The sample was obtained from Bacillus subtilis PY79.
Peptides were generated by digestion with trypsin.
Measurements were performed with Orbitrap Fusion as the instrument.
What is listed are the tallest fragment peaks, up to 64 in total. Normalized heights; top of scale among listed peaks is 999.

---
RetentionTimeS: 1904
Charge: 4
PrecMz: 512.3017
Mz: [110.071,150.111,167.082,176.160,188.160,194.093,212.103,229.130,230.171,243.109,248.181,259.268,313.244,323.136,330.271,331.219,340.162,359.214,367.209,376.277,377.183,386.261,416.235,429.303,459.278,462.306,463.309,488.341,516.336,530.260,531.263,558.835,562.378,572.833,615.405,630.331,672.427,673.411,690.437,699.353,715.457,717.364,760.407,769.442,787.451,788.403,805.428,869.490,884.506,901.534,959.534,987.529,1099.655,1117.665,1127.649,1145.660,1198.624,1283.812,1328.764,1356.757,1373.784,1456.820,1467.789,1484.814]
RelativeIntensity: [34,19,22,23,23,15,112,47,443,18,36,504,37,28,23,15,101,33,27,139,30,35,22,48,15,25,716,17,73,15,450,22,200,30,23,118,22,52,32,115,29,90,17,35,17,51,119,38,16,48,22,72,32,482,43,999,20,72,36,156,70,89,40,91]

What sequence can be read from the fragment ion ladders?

Neutral precursor mass: 2045.178 Da, from m/z 512.3017 at charge 4+.

Stepping through the y ions from the C-terminus, beginning from water plus a proton (19.018):
y1 376.277: +357.259 = K(+229.16)
y2 463.309: +87.032 = S
y3 562.378: +99.069 = V
y4 690.437: +128.059 = Q
y6 901.534: +211.097 = a gap that could be N + P
The gap from the last y ion to the whole peptide (MH+) is 1144.65, which corresponds to an unresolved gap

The b ladder begins at 1.007 (a proton) and is read from the N-terminus:
b1 359.214: +358.207 = E with the terminal +229.16
b2 416.235: +57.021 = G
b3 531.263: +115.028 = D
b4 630.331: +99.068 = V
b5 717.364: +87.033 = S
b6 788.403: +71.039 = A
b7 1145.660: +357.257 = K(+229.16)
b9 1356.757: +211.097 = a gap that could be N + P
b10 1484.814: +128.057 = Q
Step from the final b ion to the whole peptide (MH+ - H2O): 543.36 = an unresolved gap

These steps get as far as [TMT6plex]-EGDVSAK[TMT6plex](211.097 Da)QVSK[TMT6plex], leaving the gaps open.

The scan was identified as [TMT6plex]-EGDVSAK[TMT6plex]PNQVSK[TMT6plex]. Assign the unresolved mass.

- PN: calculated 211.096, observed 211.097
The peptide's calculated mass is 2045.173 Da.

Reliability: confident, 99%
Ion assignments:
y1: 376.277
y2: 463.309
y3: 562.378
y4: 690.437
y6: 901.534
b1: 359.214
b2: 416.235
b3: 531.263
b4: 630.331
b5: 717.364
b6: 788.403
b7: 1145.660
b9: 1356.757
b10: 1484.814
y4-H2O: 672.427
y4-NH3: 673.411
y5-NH3: 787.451
y6-NH3: 884.506
b5-H2O: 699.353
b7-H2O: 1127.649
b10-NH3: 1467.789
a1: 331.219
a6: 760.407
a7: 1117.665
a9: 1328.764
a10: 1456.820
int PN: 212.103
int NQ: 243.109
int PNQ: 340.162
int AK[TMT6plex]: 429.303
int SAK[TMT6plex]: 516.336
int VSAK[TMT6plex]: 615.405
intact tag: 230.171